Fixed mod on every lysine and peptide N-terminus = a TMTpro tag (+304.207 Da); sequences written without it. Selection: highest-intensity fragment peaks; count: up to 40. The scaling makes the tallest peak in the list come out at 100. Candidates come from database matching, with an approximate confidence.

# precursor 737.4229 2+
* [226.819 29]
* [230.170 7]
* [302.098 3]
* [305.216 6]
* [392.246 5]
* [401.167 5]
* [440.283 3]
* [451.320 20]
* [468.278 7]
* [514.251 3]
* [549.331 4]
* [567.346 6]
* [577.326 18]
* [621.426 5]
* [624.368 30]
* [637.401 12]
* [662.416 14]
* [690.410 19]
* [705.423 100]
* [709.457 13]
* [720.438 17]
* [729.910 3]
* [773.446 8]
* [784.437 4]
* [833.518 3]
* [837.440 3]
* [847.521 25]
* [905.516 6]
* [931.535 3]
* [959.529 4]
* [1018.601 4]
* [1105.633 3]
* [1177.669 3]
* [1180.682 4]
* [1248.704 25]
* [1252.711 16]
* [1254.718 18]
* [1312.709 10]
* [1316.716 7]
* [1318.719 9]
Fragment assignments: y_1 = 451.32; y_2 = 637.40; y_3 = 784.44; b_1 = 392.25; b_3 = 577.33; b_4 = 690.41; b_5 = 837.44; y_3-64 = 720.44; y_4-64 = 833.52; y_6-64 = 1018.60; b_5-64 = 773.45; b_6-64 = 959.53; a_3 = 549.33; a_4 = 662.42; parent-64^2 = 705.42; intact tag = 305.22
Proposed peptide: SGQIM[Oxidation]WK
Reliability: 0.99
Modifications: oxidation on M5; Molecular formula: C54[13C]14H110N12[15N]4O17S; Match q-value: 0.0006

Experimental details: The digestion used trypsin. Acquisition was done on Orbitrap Fusion Lumos.